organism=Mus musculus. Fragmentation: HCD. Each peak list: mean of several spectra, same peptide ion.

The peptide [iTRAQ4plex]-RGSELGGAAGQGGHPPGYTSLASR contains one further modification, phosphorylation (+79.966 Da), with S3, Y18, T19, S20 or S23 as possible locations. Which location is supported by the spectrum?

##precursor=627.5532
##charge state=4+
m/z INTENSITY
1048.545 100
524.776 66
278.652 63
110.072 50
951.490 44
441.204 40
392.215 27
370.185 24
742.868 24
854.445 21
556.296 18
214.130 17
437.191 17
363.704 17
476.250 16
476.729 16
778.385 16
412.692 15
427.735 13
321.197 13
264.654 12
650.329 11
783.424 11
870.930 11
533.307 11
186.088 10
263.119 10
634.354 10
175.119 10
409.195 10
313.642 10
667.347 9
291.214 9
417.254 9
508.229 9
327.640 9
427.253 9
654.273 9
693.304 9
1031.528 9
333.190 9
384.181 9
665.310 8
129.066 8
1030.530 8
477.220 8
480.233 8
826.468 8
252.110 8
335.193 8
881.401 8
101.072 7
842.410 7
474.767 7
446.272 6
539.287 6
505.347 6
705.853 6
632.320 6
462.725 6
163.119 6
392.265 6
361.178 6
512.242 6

The answer is S3, corresponding to [iTRAQ4plex]-RGS[Phospho]ELGGAAGQGGHPPGYTSLASR. The ions y10++ at 524.776, y9 at 951.490 and y10 at 1048.545 fit S3 and not Y18. S3 fits y10++ at 524.776, y9 at 951.490 and y10 at 1048.545; the alternative, T19, fails to. Take y10++ at 524.776, y9 at 951.490 and y10 at 1048.545: this evidence fits S3 and not S20.

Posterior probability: 0.99
Annotation:
| m/z | ion |
|---|---|
| 101.072 | immonium Q |
| 110.072 | immonium H |
| 129.066 | GA internal |
| 175.119 | y1 |
| 186.088 | GQ internal |
| 214.130 | b3-H3PO4++ |
| 252.110 | GGH internal |
| 263.119 | b3++ |
| 278.652 | b4-H3PO4++ |
| 327.640 | b4++ |
| 333.190 | y3 |
| 335.193 | b5-H3PO4++ |
| 363.704 | b6-H3PO4++ |
| 384.181 | b5++ |
| 392.215 | b7-H3PO4++ |
| 412.692 | b6++ |
| 427.253 | b3-H3PO4 |
| 441.204 | b7++ |
| 446.272 | y4 |
| 476.250 | y9++ |
| 476.729 | b8++ |
| 512.242 | b9++ |
| 524.776 | y10++ |
| 533.307 | y5 |
| 556.296 | b4-H3PO4 |
| 634.354 | y6 |
| 650.329 | y13++ |
| 654.273 | b4 |
| 742.868 | y15++ |
| 778.385 | y16++ |
| 783.424 | b7-H3PO4 |
| 842.410 | y18++ |
| 854.445 | y8 |
| 870.930 | y19++ |
| 881.401 | b7 |
| 951.490 | y9 |
| 1030.530 | y10-H2O |
| 1031.528 | y10-NH3 |
| 1048.545 | y10 |